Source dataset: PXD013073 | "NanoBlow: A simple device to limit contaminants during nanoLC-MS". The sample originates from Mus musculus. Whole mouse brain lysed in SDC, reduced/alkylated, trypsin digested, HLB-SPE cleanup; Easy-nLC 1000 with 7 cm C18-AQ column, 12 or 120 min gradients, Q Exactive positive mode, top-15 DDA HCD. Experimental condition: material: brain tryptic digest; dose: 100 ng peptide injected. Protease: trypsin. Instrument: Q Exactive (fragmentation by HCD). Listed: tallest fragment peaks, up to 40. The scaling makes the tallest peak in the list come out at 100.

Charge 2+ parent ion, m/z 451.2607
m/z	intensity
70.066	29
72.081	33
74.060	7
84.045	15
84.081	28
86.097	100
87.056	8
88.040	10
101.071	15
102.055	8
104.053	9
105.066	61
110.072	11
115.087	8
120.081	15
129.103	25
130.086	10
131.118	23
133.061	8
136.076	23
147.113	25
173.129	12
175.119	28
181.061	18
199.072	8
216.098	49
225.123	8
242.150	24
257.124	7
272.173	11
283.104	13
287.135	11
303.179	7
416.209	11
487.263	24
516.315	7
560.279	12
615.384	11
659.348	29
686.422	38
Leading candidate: SQAVQQLK, probability 99%
PTMs: none
Molecular formula: C38H68N12O13
Precursor error: +4.4 ppm
Intensity explained: 47%
Protein's organism: Mus musculus
Stretches of unproven order: S1-Q2, Q5-L7
Ions assigned:
- 86.097: immonium L/I
- 216.098: b2
- 686.422: y6
- 72.081: immonium V
- 84.081: immonium K-17
- 129.103: y1-18
- 147.113: y1
- 84.045: immonium Q-17
- 101.071: immonium Q
- 287.135: b3
- 615.384: y5
- 130.086: y1-17
- 199.072: b2-17
- 516.315: y4